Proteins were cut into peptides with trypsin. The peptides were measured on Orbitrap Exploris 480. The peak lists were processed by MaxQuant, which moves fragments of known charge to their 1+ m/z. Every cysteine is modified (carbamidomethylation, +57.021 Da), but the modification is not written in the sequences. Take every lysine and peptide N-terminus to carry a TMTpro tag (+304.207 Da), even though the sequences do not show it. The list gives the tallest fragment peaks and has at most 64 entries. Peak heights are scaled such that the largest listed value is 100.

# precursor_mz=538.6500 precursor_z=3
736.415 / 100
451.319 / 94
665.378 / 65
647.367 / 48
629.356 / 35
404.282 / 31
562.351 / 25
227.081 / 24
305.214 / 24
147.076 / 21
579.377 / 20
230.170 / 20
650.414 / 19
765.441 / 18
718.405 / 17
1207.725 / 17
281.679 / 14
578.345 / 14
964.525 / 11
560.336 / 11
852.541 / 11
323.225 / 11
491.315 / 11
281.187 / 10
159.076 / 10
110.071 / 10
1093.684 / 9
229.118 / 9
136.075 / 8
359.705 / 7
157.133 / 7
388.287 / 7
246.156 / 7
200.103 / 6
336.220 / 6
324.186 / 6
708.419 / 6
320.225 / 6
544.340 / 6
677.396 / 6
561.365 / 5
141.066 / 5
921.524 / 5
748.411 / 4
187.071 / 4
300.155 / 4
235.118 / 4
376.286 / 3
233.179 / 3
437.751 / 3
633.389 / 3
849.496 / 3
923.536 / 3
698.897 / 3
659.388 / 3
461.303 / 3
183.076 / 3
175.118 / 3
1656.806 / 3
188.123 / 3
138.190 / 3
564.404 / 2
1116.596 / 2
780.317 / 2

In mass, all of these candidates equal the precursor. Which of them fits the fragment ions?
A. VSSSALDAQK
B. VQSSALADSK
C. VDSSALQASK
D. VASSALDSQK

A

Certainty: very strong, 99%
Fragment ions: 451.319 = y1, 579.377 = y2, 650.414 = y3, 765.441 = y4, 404.282 = b1, 491.315 = b2, 578.345 = b3, 665.378 = b4, 736.415 = b5, 849.496 = b6, 964.525 = b7, 561.365 = y2-18, 562.351 = y2-17, 281.679 = y2-17^2+, 633.389 = y3-17, 748.411 = y4-17, 560.336 = b3-18, 647.367 = b4-18, 718.405 = b5-18, 376.286 = a1, 708.419 = a5, 141.066 = int SA-18, 159.076 = int SA, 187.071 = int DA, 200.103 = int AQ, 229.118 = int LD, 300.155 = int ALD, 305.214 = intact tag